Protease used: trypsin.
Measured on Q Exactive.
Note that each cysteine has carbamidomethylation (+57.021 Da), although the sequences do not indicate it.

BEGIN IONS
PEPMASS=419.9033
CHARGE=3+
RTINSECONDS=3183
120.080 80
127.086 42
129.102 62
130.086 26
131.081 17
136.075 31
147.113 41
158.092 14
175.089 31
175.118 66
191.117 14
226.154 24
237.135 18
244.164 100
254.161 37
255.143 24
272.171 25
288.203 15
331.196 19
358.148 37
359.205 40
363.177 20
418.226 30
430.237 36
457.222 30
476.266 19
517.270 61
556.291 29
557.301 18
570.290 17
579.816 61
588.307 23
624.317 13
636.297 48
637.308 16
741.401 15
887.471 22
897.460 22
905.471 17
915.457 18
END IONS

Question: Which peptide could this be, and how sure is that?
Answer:
#1 VPRPFGSVSSPK | 99%

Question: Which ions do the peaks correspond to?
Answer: 147.113 y1; 244.164 y2; 331.196 y3; 418.226 y4; 905.471 y9; 579.816 y11++; 741.401 b7; 556.291 b11++; 129.102 y1-H2O; 130.086 y1-NH3; 226.154 y2-H2O; 887.471 y9-H2O; 120.080 immonium F

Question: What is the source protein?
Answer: PDZ and LIM domain protein 5 (Pdlim5, Q62920), residues 128 to 139.

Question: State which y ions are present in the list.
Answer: y1, y2, y3, y4, y9 and y11.

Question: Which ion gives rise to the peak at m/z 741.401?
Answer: Assignment for m/z 741.401: b7, i.e. the first 7 residues (VPRPFGS), charge 1+.